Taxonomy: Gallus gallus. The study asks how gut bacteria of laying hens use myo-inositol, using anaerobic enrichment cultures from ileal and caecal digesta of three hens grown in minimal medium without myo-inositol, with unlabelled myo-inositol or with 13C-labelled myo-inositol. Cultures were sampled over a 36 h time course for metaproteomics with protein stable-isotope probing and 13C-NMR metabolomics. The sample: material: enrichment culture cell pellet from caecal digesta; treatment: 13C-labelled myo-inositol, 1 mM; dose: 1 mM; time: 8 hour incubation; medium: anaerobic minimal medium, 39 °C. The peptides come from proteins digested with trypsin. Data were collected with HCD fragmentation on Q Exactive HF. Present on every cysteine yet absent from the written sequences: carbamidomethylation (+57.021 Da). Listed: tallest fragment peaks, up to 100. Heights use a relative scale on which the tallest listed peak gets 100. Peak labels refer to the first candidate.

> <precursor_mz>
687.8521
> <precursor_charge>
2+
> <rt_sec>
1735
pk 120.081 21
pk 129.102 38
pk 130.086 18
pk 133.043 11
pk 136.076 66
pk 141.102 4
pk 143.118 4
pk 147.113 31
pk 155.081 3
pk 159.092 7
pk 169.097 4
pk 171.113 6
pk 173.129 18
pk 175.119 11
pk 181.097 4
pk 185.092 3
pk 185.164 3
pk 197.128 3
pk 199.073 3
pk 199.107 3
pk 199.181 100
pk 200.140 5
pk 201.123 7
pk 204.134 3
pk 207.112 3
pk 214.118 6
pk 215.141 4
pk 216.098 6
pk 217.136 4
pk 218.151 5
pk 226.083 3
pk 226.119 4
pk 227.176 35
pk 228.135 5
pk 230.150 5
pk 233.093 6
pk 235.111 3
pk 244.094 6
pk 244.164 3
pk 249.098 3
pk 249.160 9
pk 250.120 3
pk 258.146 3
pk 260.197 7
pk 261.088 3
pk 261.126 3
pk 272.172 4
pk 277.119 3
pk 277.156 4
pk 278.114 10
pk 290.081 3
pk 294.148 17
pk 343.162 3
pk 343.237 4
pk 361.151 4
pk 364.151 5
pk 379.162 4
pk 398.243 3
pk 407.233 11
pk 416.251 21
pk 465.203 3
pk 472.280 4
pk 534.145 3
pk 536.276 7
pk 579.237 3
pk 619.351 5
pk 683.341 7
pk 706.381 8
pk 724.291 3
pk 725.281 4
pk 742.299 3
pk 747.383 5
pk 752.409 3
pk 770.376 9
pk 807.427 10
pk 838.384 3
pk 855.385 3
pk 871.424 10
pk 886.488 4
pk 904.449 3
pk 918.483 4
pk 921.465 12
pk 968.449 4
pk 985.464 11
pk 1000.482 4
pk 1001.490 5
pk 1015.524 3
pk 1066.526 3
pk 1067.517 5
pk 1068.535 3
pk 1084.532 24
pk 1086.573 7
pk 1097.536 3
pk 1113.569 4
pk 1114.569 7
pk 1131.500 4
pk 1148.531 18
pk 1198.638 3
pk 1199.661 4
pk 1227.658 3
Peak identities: 147.113 (y1), 294.148 (y2), 407.233 (y3), 536.276 (y4), 683.341 (y5), 770.376 (y6), 871.424 (y7), 985.464 (y8), 1148.531 (y9), 227.176 (b2), 129.102 (y1-H2O), 130.086 (y1-NH3), 230.150 (y2-CH4SO), 277.119 (y2-NH3), 343.237 (y3-CH4SO), 472.280 (y4-CH4SO), 706.381 (y6-CH4SO), 807.427 (y7-CH4SO), 921.465 (y8-CH4SO), 968.449 (y8-NH3), 1084.532 (y9-CH4SO), 1131.500 (y9-NH3), 199.181 (a2), 216.098 (internal NT), 249.160 (internal IY-CO), 250.120 (internal YN-CO), 261.126 (internal IM[+15.9949]), 277.156 (internal IY), 278.114 (internal YN), 361.151 (internal YNT-H2O), 364.151 (internal SFE), 379.162 (internal YNT), 120.081 (immonium F), 136.076 (immonium Y)
Likeliest peptide: IIYNTSFEIM[+15.9949]K [0.99]
Modifications: oxidation on M10
Calculated monoisotopic mass: 1373.6901 Da
Mass error: -0.3 ppm
Explained intensity: 63%
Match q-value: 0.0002
Order taken from the database: none